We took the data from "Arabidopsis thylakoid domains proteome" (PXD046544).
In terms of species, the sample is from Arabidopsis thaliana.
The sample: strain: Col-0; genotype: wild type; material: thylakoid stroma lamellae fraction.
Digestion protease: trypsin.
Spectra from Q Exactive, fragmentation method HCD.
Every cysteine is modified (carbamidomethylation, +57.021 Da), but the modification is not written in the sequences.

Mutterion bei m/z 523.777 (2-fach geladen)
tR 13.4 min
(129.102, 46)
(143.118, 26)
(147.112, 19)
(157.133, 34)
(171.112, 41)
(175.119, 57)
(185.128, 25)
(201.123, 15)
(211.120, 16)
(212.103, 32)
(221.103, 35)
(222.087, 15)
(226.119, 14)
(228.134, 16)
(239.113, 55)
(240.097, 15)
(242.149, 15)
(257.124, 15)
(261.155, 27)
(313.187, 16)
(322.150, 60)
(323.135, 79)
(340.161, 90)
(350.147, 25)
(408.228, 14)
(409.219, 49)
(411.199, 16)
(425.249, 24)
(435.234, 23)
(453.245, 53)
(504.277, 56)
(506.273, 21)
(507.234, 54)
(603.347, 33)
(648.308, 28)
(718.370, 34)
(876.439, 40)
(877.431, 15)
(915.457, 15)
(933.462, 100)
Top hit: LGGTDVGSVNK (99%)
Formula: C43H75N13O17; Bonds covered: 8 of 10
Fragment ions:
129.102 y1-H2O
143.118 a2
147.112 y1
171.112 b2
228.134 b3
261.155 y2
504.277 y5
603.347 y6
718.370 y7
876.439 y9
915.457 y10-H2O
933.462 y10